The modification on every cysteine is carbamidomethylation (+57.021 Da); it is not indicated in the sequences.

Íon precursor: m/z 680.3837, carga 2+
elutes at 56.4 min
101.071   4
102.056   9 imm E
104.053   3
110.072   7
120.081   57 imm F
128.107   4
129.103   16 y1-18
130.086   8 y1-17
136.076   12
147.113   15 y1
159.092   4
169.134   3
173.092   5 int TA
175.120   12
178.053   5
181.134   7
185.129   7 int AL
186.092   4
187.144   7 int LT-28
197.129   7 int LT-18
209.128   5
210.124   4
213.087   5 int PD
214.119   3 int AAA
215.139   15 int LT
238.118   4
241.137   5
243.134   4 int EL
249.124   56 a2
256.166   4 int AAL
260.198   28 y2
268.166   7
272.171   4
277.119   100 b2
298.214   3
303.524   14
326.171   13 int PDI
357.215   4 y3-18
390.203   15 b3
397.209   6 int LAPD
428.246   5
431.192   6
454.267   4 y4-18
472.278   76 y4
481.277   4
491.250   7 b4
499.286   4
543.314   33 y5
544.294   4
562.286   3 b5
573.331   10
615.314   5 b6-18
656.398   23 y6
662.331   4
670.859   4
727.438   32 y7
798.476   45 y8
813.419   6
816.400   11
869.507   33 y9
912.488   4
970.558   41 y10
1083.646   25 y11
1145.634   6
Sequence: FELTAAALAPDIK
How sure: confident, 99%
Elemental formula: C63H102N14O19; Monoisotopic mass: 1358.7446 Da; Protein: Argininosuccinate synthase (argG, A0ABT6TX54); Protein positions: 128-140; Precursor neutral mass: 1358.753 Da; Order taken from the database: F1-E2, P10-D11

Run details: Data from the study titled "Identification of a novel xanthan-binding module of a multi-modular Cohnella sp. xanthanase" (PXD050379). Species sampled: Cohnella sp. The sample: strain: 56 VKM B-36720; genome: JAZDQE000000000; material: culture supernatant (secretome); extract: in-gel tryptic digest. Digestion of the proteins employed trypsin. Acquisition details: instrument Q Exactive HF, fragmentation HCD.